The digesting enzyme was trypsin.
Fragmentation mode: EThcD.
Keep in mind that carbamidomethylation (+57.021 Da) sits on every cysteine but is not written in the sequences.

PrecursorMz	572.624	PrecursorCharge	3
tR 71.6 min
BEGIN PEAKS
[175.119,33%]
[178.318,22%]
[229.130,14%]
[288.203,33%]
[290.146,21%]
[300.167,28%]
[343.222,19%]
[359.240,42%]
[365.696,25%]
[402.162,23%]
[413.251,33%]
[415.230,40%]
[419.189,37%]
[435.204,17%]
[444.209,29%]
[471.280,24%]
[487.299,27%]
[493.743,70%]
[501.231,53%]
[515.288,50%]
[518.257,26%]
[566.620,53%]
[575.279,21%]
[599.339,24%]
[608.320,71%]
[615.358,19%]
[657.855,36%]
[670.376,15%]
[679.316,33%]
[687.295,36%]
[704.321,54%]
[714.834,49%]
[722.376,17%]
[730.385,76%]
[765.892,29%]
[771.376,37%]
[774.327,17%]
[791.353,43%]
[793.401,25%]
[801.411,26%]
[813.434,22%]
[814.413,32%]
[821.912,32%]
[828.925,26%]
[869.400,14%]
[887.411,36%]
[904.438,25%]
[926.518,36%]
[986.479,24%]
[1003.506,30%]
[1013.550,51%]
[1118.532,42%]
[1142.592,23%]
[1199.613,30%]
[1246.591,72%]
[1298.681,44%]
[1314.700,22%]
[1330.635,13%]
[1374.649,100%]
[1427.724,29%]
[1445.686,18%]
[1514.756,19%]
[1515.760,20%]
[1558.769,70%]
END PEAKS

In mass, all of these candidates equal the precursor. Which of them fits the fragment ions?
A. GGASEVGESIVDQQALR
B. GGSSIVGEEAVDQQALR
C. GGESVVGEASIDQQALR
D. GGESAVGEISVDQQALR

Answer: A, GGASEVGESIVDQQALR.

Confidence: near certain, 99%
Ions assigned: 175.12 y1, 288.20 y2, 359.24 y3, 487.30 y4, 615.36 y5, 730.39 y6, 365.70 y6 2+, 415.23 y7 2+, 515.29 y9 2+, 608.32 y11 2+, 1314.70 y12, 657.86 y12 2+, 722.38 y13 2+, 765.89 y14 2+, 801.41 y15 2+, 343.22 z3, 471.28 z4, 599.34 z5, 813.43 z7, 926.52 z8, 1013.55 z9, 1142.59 z10, 1199.61 z11, 1298.68 z12, 1427.72 z13, 1514.76 z14, 793.40 z15 2+, 821.91 z16 2+, 402.16 b5, 501.23 b6, 687.30 b8, 774.33 b9, 887.41 b10, 986.48 b11, 290.15 c4, 419.19 c5, 518.26 c6, 575.28 c7, 704.32 c8, 791.35 c9, 904.44 c10, 1003.51 c11, 1118.53 c12, 1246.59 c13, 1374.65 c14, 1445.69 c15, 1558.77 c16, 1515.76 z14+H, 869.40 b10-H2O, 566.62 prec-H2O 3+